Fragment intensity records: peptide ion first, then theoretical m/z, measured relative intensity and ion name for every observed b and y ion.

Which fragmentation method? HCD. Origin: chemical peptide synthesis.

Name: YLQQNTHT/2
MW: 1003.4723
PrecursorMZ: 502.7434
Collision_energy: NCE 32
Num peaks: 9
257.124 67 y(2)
277.155 49 b(2)
358.172 22 y(3)
364.670 16 y(6)^2
421.212 15 y(7)^2
472.215 53 y(4)
600.274 51 y(5)
728.332 100 y(6)
841.416 41 y(7)

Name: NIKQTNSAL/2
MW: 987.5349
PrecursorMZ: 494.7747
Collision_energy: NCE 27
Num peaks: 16
132.102 73 y(1)
203.139 44 y(2)
228.134 45 b(2)
290.171 7 y(3)
350.193 21 b(6)^2
356.229 4 b(3)
393.709 100 b(7)^2
404.214 2 y(4)
429.227 11 b(8)^2
484.288 9 b(4)
585.336 11 b(5)
633.320 3 y(6)
699.378 26 b(6)
761.415 98 y(7)
786.410 42 b(7)
857.448 31 b(8)

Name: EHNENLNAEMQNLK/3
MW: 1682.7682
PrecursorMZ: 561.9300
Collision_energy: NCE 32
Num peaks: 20
147.113 32 y(1)
260.197 13 y(2)
267.109 25 b(2)
312.622 4 b(5)^2
317.173 4 y(5)^2
374.240 28 y(3)
381.152 17 b(3)
426.186 3 b(7)^2
461.704 3 b(8)^2
502.298 28 y(4)
510.194 17 b(4)
624.237 73 b(5)
633.339 100 y(5)
709.341 5 y(12)^2
737.321 34 b(6)
762.381 55 y(6)
833.419 54 y(7)
851.364 15 b(7)
922.401 10 b(8)
947.461 18 y(8)

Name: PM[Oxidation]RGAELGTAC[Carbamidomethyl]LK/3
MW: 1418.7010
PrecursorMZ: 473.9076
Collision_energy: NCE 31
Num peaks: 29
147.113 25 y(1)
201.102 2 b(3)^2
229.613 3 b(4)^2
245.095 2 b(2)
260.197 14 y(2)
265.131 13 b(5)^2
296.660 7 y(5)^2
325.171 2 y(6)^2
329.652 78 b(6)^2
381.713 2 y(7)^2
386.195 24 b(7)^2
401.197 3 b(3)
414.705 8 b(8)^2
420.228 21 y(3)
458.218 3 b(4)
491.265 36 y(4)
500.748 5 b(10)^2
529.255 11 b(5)
580.763 1 b(11)^2
588.314 11 y(11)^2
592.312 29 y(5)
649.334 100 y(6)
658.298 54 b(6)
661.831 16 y(12)^2
762.418 17 y(7)
771.382 5 b(7)
828.403 5 b(8)
891.460 2 y(8)
1000.488 3 b(10)

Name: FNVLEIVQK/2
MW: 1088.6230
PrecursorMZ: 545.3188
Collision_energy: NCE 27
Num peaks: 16
147.113 6 y(1)
262.119 100 b(2)
275.171 9 y(2)
361.187 28 b(3)
365.229 1 y(6)^2
374.240 11 y(3)
414.763 2 y(7)^2
474.271 2 b(4)
487.324 13 y(4)
603.314 3 b(5)
616.366 52 y(5)
716.398 3 b(6)
729.451 83 y(6)
815.466 1 b(7)
828.519 60 y(7)
942.562 15 y(8)

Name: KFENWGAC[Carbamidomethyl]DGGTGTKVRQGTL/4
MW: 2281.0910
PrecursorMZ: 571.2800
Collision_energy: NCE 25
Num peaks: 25
132.102 3 y(1)
276.171 1 b(2)
353.171 3 b(5)^2
381.682 18 b(6)^2
405.213 4 b(3)
417.201 6 b(7)^2
480.285 3 y(9)^2
483.909 45 y(14)^3
507.588 9 y(15)^3
519.256 8 b(4)
526.595 4 y(16)^3
530.809 3 y(10)^2
559.320 7 y(11)^2
574.331 2 y(5)
587.831 42 y(12)^2
588.621 5 y(17)^3
645.344 81 y(13)^2
673.399 3 y(6)
705.336 6 b(5)
725.359 100 y(14)^2
760.878 34 y(15)^2
762.357 29 b(6)
789.389 30 y(16)^2
833.394 22 b(7)
993.425 1 b(8)

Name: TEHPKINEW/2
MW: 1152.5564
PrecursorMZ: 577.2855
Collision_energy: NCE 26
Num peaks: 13
205.097 27 y(1)
231.098 15 b(2)
334.140 11 y(2)
368.156 58 b(3)
393.711 3 y(6)^2
462.240 100 y(7)^2
475.241 18 b(8)^2
689.362 7 y(5)
706.388 4 b(6)
786.414 97 y(6)
820.431 20 b(7)
923.473 22 y(7)
949.474 21 b(8)

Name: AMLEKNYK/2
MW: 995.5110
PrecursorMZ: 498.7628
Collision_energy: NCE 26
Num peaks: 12
147.113 7 y(1)
203.085 37 b(2)
310.176 4 y(2)
316.169 5 b(3)
397.724 55 y(6)^2
424.219 9 y(3)
463.244 40 y(7)^2
552.314 16 y(4)
681.357 37 y(5)
794.441 100 y(6)
850.413 9 b(7)
925.481 5 y(7)

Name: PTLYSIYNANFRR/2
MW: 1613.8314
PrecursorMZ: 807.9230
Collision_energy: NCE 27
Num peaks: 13
175.119 100 y(1)
199.108 39 b(2)
312.192 48 b(3)
475.255 21 b(4)
652.331 30 y(10)^2
663.369 17 y(5)
708.873 34 y(11)^2
759.397 35 y(12)^2
777.411 30 y(6)
940.475 32 y(7)
1140.591 31 y(9)
1303.654 24 y(10)
1440.727 49 b(12)

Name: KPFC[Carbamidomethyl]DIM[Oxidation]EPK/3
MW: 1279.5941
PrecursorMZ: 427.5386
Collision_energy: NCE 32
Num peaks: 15
147.113 23 y(1)
226.155 48 b(2)
244.166 100 y(2)
260.625 2 y(4)^2
267.131 4 b(4)^2
317.167 4 y(5)^2
324.644 3 b(5)^2
373.223 28 b(3)
520.244 71 y(4)
533.254 16 b(4)
633.328 10 y(5)
648.281 83 b(5)
748.355 6 y(6)
761.365 11 b(6)
908.400 2 b(7)

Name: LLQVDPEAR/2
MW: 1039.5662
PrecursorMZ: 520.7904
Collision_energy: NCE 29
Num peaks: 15
175.119 4 y(1)
227.175 30 b(2)
236.629 16 y(4)^2
246.156 15 y(2)
294.143 8 y(5)^2
355.234 25 b(3)
375.199 2 y(3)
407.706 16 y(7)^2
454.302 3 b(4)
464.248 6 y(8)^2
472.251 100 y(4)
587.278 39 y(5)
686.347 64 y(6)
814.405 79 y(7)
927.489 7 y(8)